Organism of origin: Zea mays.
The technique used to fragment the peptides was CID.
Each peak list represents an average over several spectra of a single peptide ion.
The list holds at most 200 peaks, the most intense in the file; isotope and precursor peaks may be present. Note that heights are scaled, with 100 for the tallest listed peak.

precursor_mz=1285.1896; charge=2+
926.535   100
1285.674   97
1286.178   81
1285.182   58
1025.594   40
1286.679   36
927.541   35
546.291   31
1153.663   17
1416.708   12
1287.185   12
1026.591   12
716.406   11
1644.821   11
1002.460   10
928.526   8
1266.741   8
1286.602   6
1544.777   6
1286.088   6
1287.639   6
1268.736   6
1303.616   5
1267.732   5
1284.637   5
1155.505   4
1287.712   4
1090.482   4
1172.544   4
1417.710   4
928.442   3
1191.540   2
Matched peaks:
mz,ion
546.291,y5
716.406,y7 +VA
926.535,y9 +PL
1025.594,y10 +V
1153.663,y11 +Q
1266.741,y12 +L
1002.460,b9
1303.616,b12 +STL
1416.708,b13 +L
1544.777,b14 +Q
1172.544,b11-H2O
1285.182,p++
927.541,y9 iso1
1026.591,y10 iso1
1267.732,y12 iso1
1268.736,y12 iso2
1285.674,p++ iso1
1286.178,p++ iso2
1286.679,p++ iso3
1417.710,b13 iso1
Peptide candidates:
1. TSVEDLDELSTLLQVPLVAGTVNR: 0.90
Elemental formula: C111H189N29O40 | Theoretical neutral mass: 2568.3647 Da | Explained intensity: 89% | Bonds covered: 7 of 23 | Order taken from the database: T1-L9, S10-L12, P16-L17, V18-A19, G20-R24